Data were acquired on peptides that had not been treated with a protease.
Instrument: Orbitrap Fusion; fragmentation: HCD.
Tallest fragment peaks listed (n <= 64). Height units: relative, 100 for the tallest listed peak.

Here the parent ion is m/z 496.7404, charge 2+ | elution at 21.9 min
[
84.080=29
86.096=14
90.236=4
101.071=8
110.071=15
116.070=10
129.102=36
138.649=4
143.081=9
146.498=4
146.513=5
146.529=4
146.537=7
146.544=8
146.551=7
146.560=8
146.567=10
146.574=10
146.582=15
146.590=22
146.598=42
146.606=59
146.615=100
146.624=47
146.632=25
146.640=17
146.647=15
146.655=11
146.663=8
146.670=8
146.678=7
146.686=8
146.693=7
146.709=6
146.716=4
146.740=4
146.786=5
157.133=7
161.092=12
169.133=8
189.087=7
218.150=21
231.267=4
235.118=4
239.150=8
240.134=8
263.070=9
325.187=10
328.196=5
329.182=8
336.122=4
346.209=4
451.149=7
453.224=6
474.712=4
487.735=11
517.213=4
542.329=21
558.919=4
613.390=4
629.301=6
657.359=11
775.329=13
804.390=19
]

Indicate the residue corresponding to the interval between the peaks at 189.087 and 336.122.
gap=147.035; residue=methionine (M) with oxidation; residue mass=147.035

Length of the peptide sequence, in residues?
9 residues.

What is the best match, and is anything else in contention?
1) STM[Oxidation]DPVQKA, probability 0.99

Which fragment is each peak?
{"84.080": "Imm-K-NH3", "101.071": "Imm-Q", "161.092": "a2", "189.087": "b2", "218.150": "y2", "328.196": "y3-H2O", "329.182": "y6++", "336.122": "b3", "346.209": "y3", "451.149": "b4", "453.224": "y8++", "487.735": "precursor-H2O++", "542.329": "y5", "657.359": "y6", "775.329": "b7", "804.390": "y7"}